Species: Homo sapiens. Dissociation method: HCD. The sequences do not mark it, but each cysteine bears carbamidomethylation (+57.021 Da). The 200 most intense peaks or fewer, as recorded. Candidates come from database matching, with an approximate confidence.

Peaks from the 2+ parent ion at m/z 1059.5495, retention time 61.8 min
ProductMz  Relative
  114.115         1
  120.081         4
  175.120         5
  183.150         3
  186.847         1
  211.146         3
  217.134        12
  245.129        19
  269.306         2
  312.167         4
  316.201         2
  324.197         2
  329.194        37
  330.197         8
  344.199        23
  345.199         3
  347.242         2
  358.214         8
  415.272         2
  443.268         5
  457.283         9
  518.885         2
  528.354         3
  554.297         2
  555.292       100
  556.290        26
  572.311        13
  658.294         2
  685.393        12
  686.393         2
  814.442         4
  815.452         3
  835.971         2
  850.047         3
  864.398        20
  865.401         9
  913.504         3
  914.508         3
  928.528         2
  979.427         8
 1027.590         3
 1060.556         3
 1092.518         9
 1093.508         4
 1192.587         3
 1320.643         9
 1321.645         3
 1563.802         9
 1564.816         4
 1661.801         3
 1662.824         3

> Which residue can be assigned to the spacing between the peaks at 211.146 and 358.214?
The spacing comes out at 147.068. That corresponds to phenylalanine (F), residue mass 147.068.

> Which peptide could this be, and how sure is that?
IPFVVELEVLDGHDPEPGR - secure

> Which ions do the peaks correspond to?
120.081 is F immonium, 175.120 is y1, 183.150 is a2, 211.146 is b2, 217.134 is internal PF-CO, 245.129 is internal PF, 312.167 is y3-NH3, 329.194 is y3, 330.197 is y3 isotope, 344.199 is internal PFV, 345.199 is internal PFV isotope, 358.214 is b3, 443.268 is internal PFVV, 457.283 is b4, 555.292 is y5, 556.290 is y5 isotope, 572.311 is internal PFVVE, 685.393 is b6, 686.393 is b6 isotope, 864.398 is y8, 865.401 is y8 isotope, 979.427 is y9, 1092.518 is y10, 1563.802 is b14, 1564.816 is b14 isotope, 1661.801 is y15

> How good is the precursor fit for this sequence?
The computed m/z is 1059.5469; the error is therefore +2.4 ppm.

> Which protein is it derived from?
Peroxisomal succinyl-coenzyme A thioesterase (ACOT4, Q8N9L9), residues 100 to 118.

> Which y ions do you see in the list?
y1, y3, y5, y8, y9, y10 and y15.

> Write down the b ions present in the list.
b2, b3, b4, b6 and b14.